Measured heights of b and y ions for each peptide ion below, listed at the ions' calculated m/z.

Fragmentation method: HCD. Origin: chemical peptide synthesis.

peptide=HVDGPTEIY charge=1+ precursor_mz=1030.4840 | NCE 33
(182.081,6%) y1
(237.135,89%) b2
(295.165,2%) y2
(352.162,63%) b3
(409.183,33%) b4
(424.208,2%) y3
(506.236,4%) b5
(525.255,2%) y4
(607.283,19%) b6
(622.308,13%) y5
(679.330,9%) y6
(736.326,100%) b7
(794.357,6%) y7
(849.410,78%) b8
(893.425,3%) y8

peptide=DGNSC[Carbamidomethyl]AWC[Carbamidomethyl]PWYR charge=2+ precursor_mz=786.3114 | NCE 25
(173.056,2%) b2
(175.119,12%) y1
(287.099,10%) b3
(338.182,10%) y2
(374.131,13%) b4
(524.262,2%) y3
(534.161,5%) b5
(605.198,11%) b6
(621.314,100%) y4
(643.266,2%) y9++
(781.345,71%) y5
(791.278,13%) b7
(951.308,12%) b8
(967.424,62%) y6
(1038.461,43%) y7
(1198.492,25%) y8
(1285.524,13%) y9

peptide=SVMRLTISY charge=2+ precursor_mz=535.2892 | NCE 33
(182.081,100%) y1
(187.108,9%) b2
(269.113,24%) y2
(344.694,1%) b6++
(474.249,4%) b4
(587.333,1%) b5
(688.381,20%) b6
(752.430,2%) y6
(801.465,21%) b7
(883.471,17%) y7
(888.497,26%) b8

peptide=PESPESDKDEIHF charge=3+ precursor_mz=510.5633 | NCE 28
(166.086,18%) y1
(227.103,70%) b2
(303.145,50%) y2
(314.135,43%) b3
(330.653,2%) y5++
(394.701,18%) y6++
(416.229,18%) y3
(452.214,4%) y7++
(493.209,11%) b9++
(495.730,23%) y8++
(540.230,18%) b5
(545.272,6%) y4
(557.730,29%) b10++
(560.251,7%) y9++
(608.778,67%) y10++
(614.272,21%) b11++
(627.262,5%) b6
(652.294,100%) y11++
(660.299,30%) y5
(682.802,7%) b12++
(716.815,54%) y12++
(742.289,14%) b7
(788.394,10%) y6
(903.421,7%) y7
(990.453,12%) y8
(1114.453,6%) b10
(1119.495,5%) y9
(1216.548,4%) y10
(1227.538,2%) b11